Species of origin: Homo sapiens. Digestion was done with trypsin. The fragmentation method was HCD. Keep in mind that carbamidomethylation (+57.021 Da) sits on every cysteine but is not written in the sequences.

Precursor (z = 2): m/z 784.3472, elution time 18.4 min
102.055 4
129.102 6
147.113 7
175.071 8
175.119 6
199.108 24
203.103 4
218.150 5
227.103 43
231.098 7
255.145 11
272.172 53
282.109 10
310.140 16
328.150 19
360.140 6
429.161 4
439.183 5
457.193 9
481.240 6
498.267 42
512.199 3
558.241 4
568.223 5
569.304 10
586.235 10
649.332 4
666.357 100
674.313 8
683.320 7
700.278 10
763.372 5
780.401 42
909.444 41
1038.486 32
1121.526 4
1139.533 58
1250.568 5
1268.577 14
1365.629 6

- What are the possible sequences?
  DSPETEENPAPEPR [99%]

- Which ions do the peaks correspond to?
  175.119 → y1
272.172 → y2
498.267 → y4
569.304 → y5
666.357 → y6
780.401 → y7
909.444 → y8
1038.486 → y9
1139.533 → y10
1268.577 → y11
1365.629 → y12
683.320 → y12++
429.161 → b4
255.145 → y2-NH3
481.240 → y4-NH3
649.332 → y6-NH3
763.372 → y7-NH3
1121.526 → y10-H2O
1250.568 → y11-H2O
674.313 → y12-H2O++
282.109 → b3-H2O
512.199 → b5-H2O
175.071 → a2
199.108 → internal-PE-CO
203.103 → internal-ET-CO
227.103 → internal-PE
231.098 → internal-ET
310.140 → internal-PET-H2O
328.150 → internal-PET
360.140 → internal-ETE
457.193 → internal-PETE
586.235 → internal-PETEE
700.278 → internal-PETEEN
102.055 → imm(E)

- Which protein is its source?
  Hepatic and glial cell adhesion molecule (HEPACAM, Q14CZ8), residues 317 to 330.

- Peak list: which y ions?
  y1, y2, y4, y5, y6, y7, y8, y9, y10, y11 and y12.

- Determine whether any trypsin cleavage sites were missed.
  No missed cleavages.

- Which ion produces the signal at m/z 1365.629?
  The identity of the m/z 1365.629 peak is y12: the last 12 residues (PETEENPAPEPR), charge 1+.